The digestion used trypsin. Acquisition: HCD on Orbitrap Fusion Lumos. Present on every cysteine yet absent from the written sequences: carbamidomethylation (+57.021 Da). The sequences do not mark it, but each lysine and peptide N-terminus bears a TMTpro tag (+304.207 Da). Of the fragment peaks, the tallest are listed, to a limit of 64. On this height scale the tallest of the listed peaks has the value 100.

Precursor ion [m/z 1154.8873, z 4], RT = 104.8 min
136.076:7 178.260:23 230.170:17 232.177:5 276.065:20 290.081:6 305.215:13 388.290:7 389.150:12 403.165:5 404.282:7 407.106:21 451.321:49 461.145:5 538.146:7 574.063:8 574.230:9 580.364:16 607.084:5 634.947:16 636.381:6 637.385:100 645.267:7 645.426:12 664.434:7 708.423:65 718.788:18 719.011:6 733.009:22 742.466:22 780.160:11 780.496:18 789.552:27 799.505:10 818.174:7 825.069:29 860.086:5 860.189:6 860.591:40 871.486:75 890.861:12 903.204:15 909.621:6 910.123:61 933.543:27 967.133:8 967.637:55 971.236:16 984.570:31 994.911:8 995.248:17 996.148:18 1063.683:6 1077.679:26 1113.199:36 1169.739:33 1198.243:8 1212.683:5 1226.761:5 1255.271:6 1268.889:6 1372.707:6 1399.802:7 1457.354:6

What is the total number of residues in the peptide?
32 amino acid residues.

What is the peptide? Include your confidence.
* VKKPVIAAVN[Deamidated]GYALGGGCELAMMCDIIYAGEK (prob. 98%)

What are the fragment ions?
136.08 Imm-Y, 276.07 internal CD, 290.08 internal CE, 305.22 tag ion, 389.15 internal CDI, 403.17 internal CEL, 404.28 b1, 407.11 internal MCD, 451.32 y1, 538.15 internal MMCD, 574.06 b8 3+, 580.36 y2, 607.08 b9 3+, 634.95 b3 2+, 637.39 y3, 645.43 b10 3+, 664.43 b11 3+, 708.42 y4, 718.79 b12 3+, 733.01 b5 2+, 742.47 b13 3+, 780.16 b14 3+, 780.50 b14 3+ isotope, 789.55 b6 2+, 818.17 b16 3+, 825.07 b7 2+, 860.59 b8 2+, 871.49 y5, 910.12 b9 2+, 933.54 b19 3+, 967.64 b10 2+, 971.24 b20 3+, 984.57 y6, 994.91 b21 3+, 995.25 b21 3+ isotope, 996.15 b11 2+, 1077.68 b12 2+, 1113.20 b13 2+, 1169.74 b14 2+, 1198.24 b15 2+, 1212.68 y8, 1226.76 b16 2+, 1255.27 b17 2+, 1268.89 b3, 1372.71 y9, 1399.80 b19 2+

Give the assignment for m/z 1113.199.
m/z 1113.199 = b13 2+; the first 13 residues (VKKPVIAAVNGYA), charge 2+.

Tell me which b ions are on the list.
b1, b3, b5, b6, b7, b8, b9, b10, b11, b12, b13, b14, b15, b16, b17, b19, b20 and b21.

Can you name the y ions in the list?
y1, y2, y3, y4, y5, y6, y8 and y9.

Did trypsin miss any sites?
Cleavage was missed after K2, for a total of 1.